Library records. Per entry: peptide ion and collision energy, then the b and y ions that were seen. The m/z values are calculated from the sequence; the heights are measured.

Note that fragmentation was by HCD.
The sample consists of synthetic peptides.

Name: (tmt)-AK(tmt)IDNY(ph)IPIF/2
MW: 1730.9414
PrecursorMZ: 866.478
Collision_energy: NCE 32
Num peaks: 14
279.170 4 y2
301.207 2 b1
376.223 21 y3
489.307 2 y4
500.813 9 b5++
622.328 64 b6++
658.465 2 b2
678.870 100 b7++
727.396 18 b8++
771.549 2 b3
783.938 19 b9++
886.576 5 b4
1243.649 9 b6
1356.733 16 b7

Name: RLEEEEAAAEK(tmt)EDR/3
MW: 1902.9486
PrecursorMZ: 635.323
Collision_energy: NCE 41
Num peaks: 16
175.119 100 y1
290.146 35 y2
388.727 10 y4++
399.235 13 b3
419.188 5 y3
488.767 6 y6++
528.278 14 b4
559.804 10 y8++
657.320 18 b5
786.363 21 b6
807.912 6 b12++
857.400 22 b7
865.426 32 b13++
874.431 34 y13++
999.474 7 b9
1128.517 12 b10

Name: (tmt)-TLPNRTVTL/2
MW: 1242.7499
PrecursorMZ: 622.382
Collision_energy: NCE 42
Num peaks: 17
132.102 9 y1
233.150 31 y2
331.218 75 b1
332.218 11 y3
406.253 26 b5++
444.302 100 b2
456.777 9 b6++
457.277 5 y8++
506.311 5 b7++
541.355 1 b3
556.835 6 b8++
589.367 3 y5
655.398 11 b4
703.410 1 y6
800.462 20 y7
912.546 2 b6
913.547 9 y8

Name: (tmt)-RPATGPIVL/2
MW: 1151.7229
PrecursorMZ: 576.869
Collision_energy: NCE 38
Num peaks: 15
132.102 5 y1
231.170 17 y2
328.208 2 b4++
344.254 5 y3
356.719 15 b5++
386.271 7 b1
405.245 75 b6++
441.307 1 y4
461.787 100 b7++
511.321 41 b8++
554.361 1 b3
712.430 7 b5
809.483 1 b6
922.567 15 b7
1021.636 2 b8

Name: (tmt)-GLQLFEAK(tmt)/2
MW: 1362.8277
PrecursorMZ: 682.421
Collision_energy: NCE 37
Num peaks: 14
287.192 48 b1
376.276 47 y1
400.276 55 b2
447.313 74 y2
528.334 100 b3
576.355 41 y3
641.418 66 b4
723.424 67 y4
788.487 43 b5
836.508 42 y5
917.529 62 b6
964.567 26 y6
988.567 29 b7
1077.651 11 y7

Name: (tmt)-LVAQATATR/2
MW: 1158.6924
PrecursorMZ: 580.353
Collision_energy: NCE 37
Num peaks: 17
175.119 77 y1
260.148 3 y5++
276.167 9 y2
343.254 94 b1
347.204 9 y3
442.323 67 b2
448.251 10 y4
513.360 61 b3
519.289 18 y5
641.418 77 b4
647.347 18 y6
712.456 57 b5
718.384 69 y7
813.503 38 b6
817.453 100 y8
884.540 20 b7
985.588 19 b8

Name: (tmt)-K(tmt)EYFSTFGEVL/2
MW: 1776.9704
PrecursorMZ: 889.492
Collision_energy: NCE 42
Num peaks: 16
132.102 11 y1
231.170 17 y2
557.321 100 b5++
587.428 29 b1
607.845 82 b6++
681.379 27 b7++
709.890 60 b8++
716.471 31 b2
774.411 18 b9++
879.534 21 b3
1026.602 15 b4
1113.635 12 b5
1214.682 7 b6
1361.751 5 b7
1418.772 4 b8
1547.815 2 b9

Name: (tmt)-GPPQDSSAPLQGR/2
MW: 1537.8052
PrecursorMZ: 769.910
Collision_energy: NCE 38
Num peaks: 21
175.119 26 y1
232.140 15 y2
287.192 96 b1
360.199 7 y3
384.244 22 b2
570.336 33 y5
578.291 19 y11++
609.356 11 b4
626.818 67 y12++
641.373 11 y6
724.383 67 b5
728.405 7 y7
811.415 7 b6
815.437 100 y8
898.447 15 b7
930.464 15 y9
969.484 37 b8
1058.522 7 y10
1155.575 19 y11
1179.621 7 b10
1252.628 22 y12

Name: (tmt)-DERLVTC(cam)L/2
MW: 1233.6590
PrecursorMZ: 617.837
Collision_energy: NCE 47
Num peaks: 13
132.102 12 y1
292.133 48 y2
345.197 100 b1
372.216 15 b4++
393.180 6 y3
421.750 8 b5++
472.274 4 b6++
474.240 58 b2
552.289 2 b7++
630.341 10 b3
743.425 4 b4
761.434 10 y6
890.476 37 y7

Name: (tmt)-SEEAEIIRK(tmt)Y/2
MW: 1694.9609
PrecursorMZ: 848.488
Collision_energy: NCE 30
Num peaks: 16
317.202 51 b1
446.245 34 b2
539.339 28 y2
561.348 72 y7++
575.287 64 b3
579.322 29 b8++
625.869 71 y8++
646.325 44 b4
757.951 100 b9++
775.367 77 b5
808.524 24 y4
888.451 36 b6
921.608 50 y5
1121.688 35 y7
1157.636 28 b8
1250.731 28 y8

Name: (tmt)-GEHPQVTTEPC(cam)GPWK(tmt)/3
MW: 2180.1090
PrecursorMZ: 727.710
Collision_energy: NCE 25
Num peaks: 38
325.677 1 b4++
330.208 7 y3++
358.718 2 y4++
376.276 14 y1
389.706 33 b5++
416.234 3 b2
438.734 5 y5++
439.240 42 b6++
487.260 84 y6++
489.764 20 b7++
540.288 12 b8++
551.781 3 y7++
553.293 38 b3
562.355 4 y2
604.809 75 b9++
650.346 1 b4
652.829 1 y9++
653.335 8 b10++
659.408 22 y3
702.363 1 y10++
716.429 27 y4
733.351 9 b11++
761.862 10 b12++
778.405 5 b5
814.919 11 y12++
876.460 10 y5
877.473 10 b6
903.428 2 b14++
973.513 100 y6
978.521 5 b7
1079.568 3 b8
1102.555 9 y7
1203.603 9 y8
1208.611 30 b9
1304.651 10 y9
1305.664 6 b10
1403.719 3 y10
1522.716 2 b12

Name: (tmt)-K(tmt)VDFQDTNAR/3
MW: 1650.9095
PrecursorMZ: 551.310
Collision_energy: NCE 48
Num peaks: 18
175.119 82 y1
246.156 12 y2
294.218 16 b1++
343.752 7 b2++
360.199 7 y3
401.265 100 b3++
426.204 3 y7++
461.247 58 y4
474.800 11 b4++
538.829 9 b5++
576.274 8 y5
587.428 4 b1
596.342 24 b6++
704.332 3 y6
801.523 2 b3
851.401 16 y7
966.428 3 y8
1065.496 2 y9

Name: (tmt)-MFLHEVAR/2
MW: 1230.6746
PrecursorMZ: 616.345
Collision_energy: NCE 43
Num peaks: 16
175.119 63 y1
246.156 12 y2
306.167 3 y5++
345.224 28 y3
361.211 39 b1
379.715 45 b4++
444.236 31 b5++
474.267 9 y4
493.770 4 b6++
508.279 65 b2
611.326 13 y5
621.363 100 b3
724.410 7 y6
758.422 15 b4
871.478 13 y7
887.465 12 b5